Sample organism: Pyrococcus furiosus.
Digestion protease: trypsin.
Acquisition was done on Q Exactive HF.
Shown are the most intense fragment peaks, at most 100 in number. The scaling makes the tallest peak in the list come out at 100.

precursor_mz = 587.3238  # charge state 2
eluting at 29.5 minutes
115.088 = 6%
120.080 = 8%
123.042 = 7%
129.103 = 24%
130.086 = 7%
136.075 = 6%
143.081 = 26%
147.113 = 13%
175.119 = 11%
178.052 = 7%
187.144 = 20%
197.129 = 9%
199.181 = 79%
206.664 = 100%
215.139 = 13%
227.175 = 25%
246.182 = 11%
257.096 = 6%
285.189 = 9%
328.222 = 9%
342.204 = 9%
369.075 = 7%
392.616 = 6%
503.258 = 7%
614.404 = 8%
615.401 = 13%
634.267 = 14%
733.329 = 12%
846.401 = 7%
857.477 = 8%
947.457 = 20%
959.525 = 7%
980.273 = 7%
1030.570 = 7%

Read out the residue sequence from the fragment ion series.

The precursor at m/z 587.3238 with charge 2+ has a neutral mass of 1172.633 Da.

Series: y; read from: C-terminus; start: water plus a proton (19.018):
y1 147.113: +128.095 = K
y? 634.267: +487.154 = a gap (residues unknown)
y? 733.329: +99.062 = V
y? 947.457: +214.128 = perhaps L/I + T (order unknown)
Whole peptide (MH+) minus the last y ion: 226.18 = possibly L/I + L/I

For the b series, read from the N-terminus and start from a proton (1.007):
b2 227.175: +226.168 = possibly L/I + L/I
b3 328.222: +101.047 = T

Between the cleavages of b 328.222 and y 733.329, by the precursor mass: 113.10 = L/I

Putting the steps together: [gap 226.168]TLV[gap 487.154]K. This is not a full sequence. Mass does not tell L from I, so L stands for either.

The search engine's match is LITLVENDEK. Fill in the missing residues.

226.168 = LI (calculated 226.168)
487.154 = ENDE (calculated 487.155)
Whole peptide: calculated 1172.629 Da, measured 1172.633.

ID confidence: 0.99
Marked peaks: a2 = 199.18; b2 = 227.18; y1-H2O = 129.10; y8 = 947.46; y5 = 634.27; y1 = 147.11; y6 = 733.33; internal LVE = 342.20; b3 = 328.22; y1-NH3 = 130.09